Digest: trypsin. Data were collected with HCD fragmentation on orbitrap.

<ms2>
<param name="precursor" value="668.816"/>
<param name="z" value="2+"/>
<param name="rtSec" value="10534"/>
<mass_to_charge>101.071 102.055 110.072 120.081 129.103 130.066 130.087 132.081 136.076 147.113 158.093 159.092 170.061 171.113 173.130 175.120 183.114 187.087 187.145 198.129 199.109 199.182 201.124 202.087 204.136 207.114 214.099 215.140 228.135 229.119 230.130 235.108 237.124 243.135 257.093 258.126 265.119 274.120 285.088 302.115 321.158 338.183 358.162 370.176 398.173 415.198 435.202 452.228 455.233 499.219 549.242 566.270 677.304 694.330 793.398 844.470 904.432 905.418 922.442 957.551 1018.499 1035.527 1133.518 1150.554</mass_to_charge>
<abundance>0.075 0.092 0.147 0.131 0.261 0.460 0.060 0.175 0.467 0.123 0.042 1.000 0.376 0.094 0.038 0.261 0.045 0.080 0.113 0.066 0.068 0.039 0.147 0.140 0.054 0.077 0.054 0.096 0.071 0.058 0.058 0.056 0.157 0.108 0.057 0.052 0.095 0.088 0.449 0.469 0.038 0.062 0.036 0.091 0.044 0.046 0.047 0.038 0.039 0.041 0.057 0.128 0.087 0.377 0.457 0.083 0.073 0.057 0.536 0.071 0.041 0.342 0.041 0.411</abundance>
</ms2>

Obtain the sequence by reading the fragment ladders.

The neutral mass calculated from the precursor m/z 668.816 and charge 2+ is 1335.617 Da.

The y ladder begins at 19.018 (water plus a proton) and is read from the C-terminus:
y1 175.120: +156.102 = R
y2 338.183: +163.063 = Y
y3 452.228: +114.045 = N
y4 566.270: +114.042 = N
y5 694.330: +128.060 = Q
y6 793.398: +99.068 = V
y7 922.442: +129.044 = E
y8 1035.527: +113.085 = L/I
y9 1150.554: +115.027 = D
Last y ion to whole peptide (MH+): 186.07 = W

The b series is read from the N-terminus and starts from a proton (1.007):
b2 302.115: +301.108 = a gap that could be D + W
b3 415.198: +113.083 = L/I

Matched to WDIEVQNNYR, 1335.621 Da calc. The masses do not tell L from I, so that choice is not read from the ladders.

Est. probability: 99%
Peak labels:
- 159.092: Imm-W
- 922.442: y7
- 302.115: b2
- 136.076: Imm-Y
- 793.398: y6
- 1150.554: y9
- 694.330: y5
- 1035.527: y8
- 175.120: y1
- 201.124: int. DI-CO
- 566.270: y4
- 243.135: int. IE
- 215.140: int. IE-CO
- 102.055: Imm-E
- 274.120: a2
- 677.304: y5-NH3
- 101.071: Imm-Q
- 904.432: y7-H2O
- 228.135: int. VQ
- 338.183: y2
- 229.119: int. DI
- 905.418: y7-NH3
- 549.242: y4-NH3
- 435.202: y3-NH3
- 415.198: b3
- 158.093: y1-NH3
- 1133.518: y9-NH3
- 1018.499: y8-NH3
- 452.228: y3
- 321.158: y2-NH3
- 358.162: int. DIE